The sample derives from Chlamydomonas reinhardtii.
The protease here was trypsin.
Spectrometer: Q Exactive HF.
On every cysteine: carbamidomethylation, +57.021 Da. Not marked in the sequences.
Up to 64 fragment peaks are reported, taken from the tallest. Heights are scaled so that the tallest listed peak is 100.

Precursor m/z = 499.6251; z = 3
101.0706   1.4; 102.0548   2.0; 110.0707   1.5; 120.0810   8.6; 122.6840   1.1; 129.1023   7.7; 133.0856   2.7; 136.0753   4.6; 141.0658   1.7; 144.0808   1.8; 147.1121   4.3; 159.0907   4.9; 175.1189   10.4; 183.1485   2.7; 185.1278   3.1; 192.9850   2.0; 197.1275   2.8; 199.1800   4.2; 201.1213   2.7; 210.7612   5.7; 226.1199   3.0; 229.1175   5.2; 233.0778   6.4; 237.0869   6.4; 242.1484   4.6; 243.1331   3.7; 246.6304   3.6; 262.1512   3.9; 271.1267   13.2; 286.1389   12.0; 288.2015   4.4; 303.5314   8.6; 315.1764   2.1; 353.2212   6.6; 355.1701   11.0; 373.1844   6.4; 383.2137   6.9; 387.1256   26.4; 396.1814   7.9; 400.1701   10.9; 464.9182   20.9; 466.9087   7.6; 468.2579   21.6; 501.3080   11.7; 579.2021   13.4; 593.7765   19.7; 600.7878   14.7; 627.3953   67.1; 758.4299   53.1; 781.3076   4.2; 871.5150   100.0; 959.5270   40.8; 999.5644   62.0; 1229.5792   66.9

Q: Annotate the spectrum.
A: y1+ at 175.12, y2+ at 288.20, y5+ at 627.40, y6+ at 758.43, y7+ at 871.52, y8+ at 999.56, a2+ at 129.10, int DL-CO at 201.12, int DL at 229.12, int LQ at 242.15, int GDL at 286.14, Imm-Q at 101.07

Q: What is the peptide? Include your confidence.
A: VGDLLQIMPNKLR
Confidence in the match: almost certain, 99%